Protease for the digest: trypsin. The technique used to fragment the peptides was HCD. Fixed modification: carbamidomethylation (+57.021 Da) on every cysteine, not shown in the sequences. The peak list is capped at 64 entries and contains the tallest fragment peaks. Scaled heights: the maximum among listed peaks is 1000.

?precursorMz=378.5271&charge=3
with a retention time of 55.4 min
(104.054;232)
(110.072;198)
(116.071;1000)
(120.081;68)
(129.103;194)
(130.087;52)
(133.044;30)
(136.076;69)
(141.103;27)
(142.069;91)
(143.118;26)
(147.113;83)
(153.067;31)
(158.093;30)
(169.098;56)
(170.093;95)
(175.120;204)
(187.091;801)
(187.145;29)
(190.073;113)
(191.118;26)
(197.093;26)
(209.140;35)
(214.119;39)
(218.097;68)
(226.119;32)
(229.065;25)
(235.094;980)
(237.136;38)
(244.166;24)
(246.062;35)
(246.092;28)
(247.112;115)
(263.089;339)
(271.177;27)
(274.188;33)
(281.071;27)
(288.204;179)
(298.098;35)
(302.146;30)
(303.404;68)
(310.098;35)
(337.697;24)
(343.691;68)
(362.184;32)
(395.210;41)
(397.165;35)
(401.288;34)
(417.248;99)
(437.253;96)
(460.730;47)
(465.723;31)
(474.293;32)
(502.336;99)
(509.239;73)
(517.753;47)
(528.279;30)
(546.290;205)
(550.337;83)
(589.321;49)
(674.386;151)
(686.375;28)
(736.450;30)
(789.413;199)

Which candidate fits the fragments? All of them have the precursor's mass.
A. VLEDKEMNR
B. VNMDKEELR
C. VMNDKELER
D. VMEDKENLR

B

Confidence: 99%
Peak identities: 175.120 y1; 288.204 y2; 417.248 y3; 546.290 y4; 674.386 y5; 337.697 y5++; 789.413 y6; 395.210 y6++; 460.730 y7++; 517.753 y8++; 214.119 b2; 158.093 y1-NH3; 271.177 y2-NH3; 528.279 y4-H2O; 509.239 y8-NH3++; 197.093 b2-NH3; 104.054 immonium M